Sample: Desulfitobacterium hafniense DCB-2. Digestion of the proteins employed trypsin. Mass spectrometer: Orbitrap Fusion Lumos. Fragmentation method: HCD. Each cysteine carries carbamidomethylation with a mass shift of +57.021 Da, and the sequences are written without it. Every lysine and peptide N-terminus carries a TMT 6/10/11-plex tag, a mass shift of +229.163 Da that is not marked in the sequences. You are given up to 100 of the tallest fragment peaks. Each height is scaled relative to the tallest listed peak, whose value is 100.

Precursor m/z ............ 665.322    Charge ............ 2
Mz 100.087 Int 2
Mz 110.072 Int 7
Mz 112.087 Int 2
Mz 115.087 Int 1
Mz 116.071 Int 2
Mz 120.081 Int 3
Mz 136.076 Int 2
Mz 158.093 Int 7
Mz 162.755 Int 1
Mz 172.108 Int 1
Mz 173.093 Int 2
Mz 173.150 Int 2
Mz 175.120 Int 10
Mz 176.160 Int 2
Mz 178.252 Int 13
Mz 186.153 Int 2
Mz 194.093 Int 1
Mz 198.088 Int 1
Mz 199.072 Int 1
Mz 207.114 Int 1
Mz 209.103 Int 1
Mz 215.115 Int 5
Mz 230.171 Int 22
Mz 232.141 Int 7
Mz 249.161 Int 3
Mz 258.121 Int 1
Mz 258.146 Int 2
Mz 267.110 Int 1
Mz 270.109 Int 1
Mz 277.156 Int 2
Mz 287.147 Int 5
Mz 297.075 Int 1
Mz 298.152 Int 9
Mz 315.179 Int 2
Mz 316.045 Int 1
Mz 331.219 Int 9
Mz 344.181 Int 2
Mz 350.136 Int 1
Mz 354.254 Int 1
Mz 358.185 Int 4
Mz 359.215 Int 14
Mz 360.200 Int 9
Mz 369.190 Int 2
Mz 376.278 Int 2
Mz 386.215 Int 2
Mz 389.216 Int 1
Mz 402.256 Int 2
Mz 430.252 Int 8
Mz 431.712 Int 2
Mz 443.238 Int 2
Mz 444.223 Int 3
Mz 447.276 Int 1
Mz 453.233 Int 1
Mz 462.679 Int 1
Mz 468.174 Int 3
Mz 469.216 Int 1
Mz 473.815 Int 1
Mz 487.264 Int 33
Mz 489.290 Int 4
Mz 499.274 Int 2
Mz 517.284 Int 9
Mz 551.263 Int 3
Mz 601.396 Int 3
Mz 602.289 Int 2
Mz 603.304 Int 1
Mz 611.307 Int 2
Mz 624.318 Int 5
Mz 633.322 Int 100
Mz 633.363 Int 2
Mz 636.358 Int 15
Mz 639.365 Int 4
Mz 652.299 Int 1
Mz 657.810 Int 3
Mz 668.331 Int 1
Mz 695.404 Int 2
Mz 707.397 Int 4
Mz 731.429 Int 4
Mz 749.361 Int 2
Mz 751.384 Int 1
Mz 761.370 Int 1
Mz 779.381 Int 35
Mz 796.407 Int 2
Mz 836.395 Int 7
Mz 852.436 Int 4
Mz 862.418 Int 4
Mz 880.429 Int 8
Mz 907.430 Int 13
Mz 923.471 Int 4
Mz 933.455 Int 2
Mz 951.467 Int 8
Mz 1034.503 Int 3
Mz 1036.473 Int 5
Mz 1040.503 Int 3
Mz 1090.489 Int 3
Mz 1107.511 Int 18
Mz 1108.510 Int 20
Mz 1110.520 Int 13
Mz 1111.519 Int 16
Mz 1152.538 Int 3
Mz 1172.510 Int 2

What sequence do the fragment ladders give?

For precursor m/z 665.322 and charge 2+: neutral mass 1328.629 Da.

y-ion series, C-terminus onward, starting at 19.018 (water plus a proton):
y1 175.120: +156.102 = R
y2 232.141: +57.021 = G
y(n) 551.263: +319.122 = an open gap
From: last y ion; to: whole peptide (MH+); difference: 778.37 = an open gap

b fragments, read from the N-terminus, starting with one proton (1.007):
b1 359.215: +358.208 = E with the terminal +229.16
b2 430.252: +71.037 = A
b3 517.284: +87.032 = S
b5 779.381: +262.097 = tentatively D + F, or M + M, order unknown
b6 880.429: +101.048 = T
b7 951.467: +71.038 = A
Subtracting water and the last b ion from MH+: 360.16 = an open gap

Given the precursor mass, the b ion at 951.467 and the y ion at 232.141 break bonds that are 147.04 apart: M(+15.99)

Result: EAS[262.097]TAM[Oxidation]GR, incomplete where a mass is shown.

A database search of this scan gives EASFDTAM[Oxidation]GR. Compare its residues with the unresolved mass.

262.097 Da is FD, whose residues add up to 262.095.
The peptide's calculated mass is 1328.623 Da.

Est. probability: 99%
Explained peaks: {"R-NH3 immonium": 112.09, "F immonium": 120.08, "y1-NH3": 158.09, "y1": 175.12, "y2-NH3": 215.12, "intact tag": 230.17, "y2": 232.14, "y3-CH4SO": 315.18, "a1": 331.22, "internal-SFD": 350.14, "b1": 359.22, "y4-CH4SO": 386.22, "a2": 402.26, "b2": 430.25, "y5-CH4SO": 487.26, "a3": 489.29, "b3-H2O": 499.27, "b3": 517.28, "y5": 551.26, "y6-CH4SO": 602.29, "prec-CH4SO^2+": 633.32, "y7-CH4SO": 749.36, "a5": 751.38, "b5-H2O": 761.37, "b5": 779.38, "y8-CH4SO": 836.40, "a6": 852.44, "b6-H2O": 862.42, "b6": 880.43, "y9-CH4SO": 907.43, "a7": 923.47, "b7-H2O": 933.46, "b7": 951.47, "b8-CH4SO": 1034.50}